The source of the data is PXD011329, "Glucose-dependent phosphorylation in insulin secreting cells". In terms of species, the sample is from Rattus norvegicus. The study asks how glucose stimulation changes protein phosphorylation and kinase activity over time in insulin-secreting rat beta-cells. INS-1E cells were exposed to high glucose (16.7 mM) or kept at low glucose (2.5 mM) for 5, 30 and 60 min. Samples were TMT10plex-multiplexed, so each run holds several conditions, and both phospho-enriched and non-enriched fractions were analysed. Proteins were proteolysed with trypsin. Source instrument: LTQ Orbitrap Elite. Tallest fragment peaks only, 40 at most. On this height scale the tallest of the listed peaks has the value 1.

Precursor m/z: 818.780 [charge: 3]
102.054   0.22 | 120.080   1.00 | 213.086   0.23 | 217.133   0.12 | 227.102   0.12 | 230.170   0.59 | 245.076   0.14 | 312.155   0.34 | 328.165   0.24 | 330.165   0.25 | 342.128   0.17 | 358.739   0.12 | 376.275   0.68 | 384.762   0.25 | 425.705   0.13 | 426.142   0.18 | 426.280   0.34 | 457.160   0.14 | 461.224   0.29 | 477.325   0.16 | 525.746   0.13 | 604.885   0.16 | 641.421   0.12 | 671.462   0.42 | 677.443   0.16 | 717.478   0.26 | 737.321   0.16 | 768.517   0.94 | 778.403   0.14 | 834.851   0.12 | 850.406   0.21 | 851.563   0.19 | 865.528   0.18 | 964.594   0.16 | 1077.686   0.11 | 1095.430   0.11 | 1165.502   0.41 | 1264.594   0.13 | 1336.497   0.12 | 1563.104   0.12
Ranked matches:
#1 (+229.16)-EMSC(+57.02)IAEDVIIVTSSLTK(+229.16) [99%]
PTMs: a TMT 6/10/11-plex tag on the N-terminus, carbamidomethylation on C4 and a TMT 6/10/11-plex tag on K18
Molecular formula: C100[13C]8H186N22[15N]2O35S2
Intensity explained: 32%
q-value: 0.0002
From protein: Coatomer subunit gamma-1 (Copg1, Q4AEF8)
Residues: 94-111
Measured neutral mass: 2453.318 Da
Residues the ladder does not order: E1-C4, A6-D8, T13-S14, S15-L16
Marked peaks: 102.054 (imm. E), 230.170 (tag ion), 376.275 (y1), 477.325 (y2), 677.443 (y4), 737.321 (b4), 850.406 (b5), 865.528 (y6), 964.594 (y7), 1077.686 (y8), 1165.502 (b8), 1264.594 (b9)